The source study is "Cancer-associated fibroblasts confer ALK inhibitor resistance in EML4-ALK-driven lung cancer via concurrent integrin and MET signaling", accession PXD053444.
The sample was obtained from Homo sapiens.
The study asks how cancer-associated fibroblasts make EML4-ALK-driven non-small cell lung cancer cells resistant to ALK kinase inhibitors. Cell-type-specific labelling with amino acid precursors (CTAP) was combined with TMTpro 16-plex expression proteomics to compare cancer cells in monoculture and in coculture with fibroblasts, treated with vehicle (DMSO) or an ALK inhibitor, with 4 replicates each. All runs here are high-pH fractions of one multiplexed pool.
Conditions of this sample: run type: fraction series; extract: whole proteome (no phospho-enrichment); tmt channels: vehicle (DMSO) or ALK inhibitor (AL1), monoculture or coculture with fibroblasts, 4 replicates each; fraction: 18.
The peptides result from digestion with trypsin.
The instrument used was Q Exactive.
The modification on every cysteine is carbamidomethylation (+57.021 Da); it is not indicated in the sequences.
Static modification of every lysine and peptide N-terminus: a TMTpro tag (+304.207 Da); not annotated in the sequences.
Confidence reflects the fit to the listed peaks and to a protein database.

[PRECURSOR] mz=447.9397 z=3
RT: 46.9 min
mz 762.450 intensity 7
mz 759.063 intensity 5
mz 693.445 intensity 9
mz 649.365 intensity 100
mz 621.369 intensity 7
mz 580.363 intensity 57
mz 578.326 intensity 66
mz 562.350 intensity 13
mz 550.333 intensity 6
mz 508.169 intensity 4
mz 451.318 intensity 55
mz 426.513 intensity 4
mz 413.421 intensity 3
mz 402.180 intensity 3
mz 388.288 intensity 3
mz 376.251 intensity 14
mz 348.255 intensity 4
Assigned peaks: 451.318 -> y1; 580.363 -> y2; 693.445 -> y3; 376.251 -> b1; 578.326 -> b3; 649.365 -> b4; 762.450 -> b5; 562.350 -> y2-H2O; 348.255 -> a1; 550.333 -> a3; 621.369 -> a4
Peptide: AAMALEK
Match confidence: secure, 99%
Chemical formula: C47[13C]14H106N10[15N]4O16S
Theoretical neutral mass: 1340.7983 Da
Error: -0.8 ppm
Intensity explained: 94%
Backbone bonds with an ion: 5 of 6
Observed mass: 1340.797 Da
Order not shown by the fragments: A2-M3